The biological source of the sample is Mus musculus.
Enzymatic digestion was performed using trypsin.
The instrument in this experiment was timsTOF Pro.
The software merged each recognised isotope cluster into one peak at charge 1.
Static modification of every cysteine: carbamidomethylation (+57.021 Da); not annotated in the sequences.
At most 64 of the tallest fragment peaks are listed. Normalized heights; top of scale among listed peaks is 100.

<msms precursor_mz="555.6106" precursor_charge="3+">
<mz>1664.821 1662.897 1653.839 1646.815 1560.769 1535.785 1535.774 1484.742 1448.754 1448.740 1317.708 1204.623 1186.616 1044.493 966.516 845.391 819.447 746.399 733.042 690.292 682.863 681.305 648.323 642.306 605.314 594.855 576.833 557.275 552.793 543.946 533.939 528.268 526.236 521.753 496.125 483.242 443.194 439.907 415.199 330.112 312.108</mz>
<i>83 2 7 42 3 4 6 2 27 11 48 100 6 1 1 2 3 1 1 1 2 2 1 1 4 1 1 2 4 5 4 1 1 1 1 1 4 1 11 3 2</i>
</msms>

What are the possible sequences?
ESMITHFK(hib)EEISK (confidence 0.90)

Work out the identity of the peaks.
ion	m/z
b3-H2O	330.112
y10(3+)	439.907
b4-H2O	443.194
int MITH	483.242
b8-H2O(2+)	521.753
y5	605.314
b6-H2O	681.305
y6	819.447
y7	966.516
y9-H2O	1186.616
y9	1204.623
y10	1317.708
y11	1448.740
y12	1535.774
p	1664.821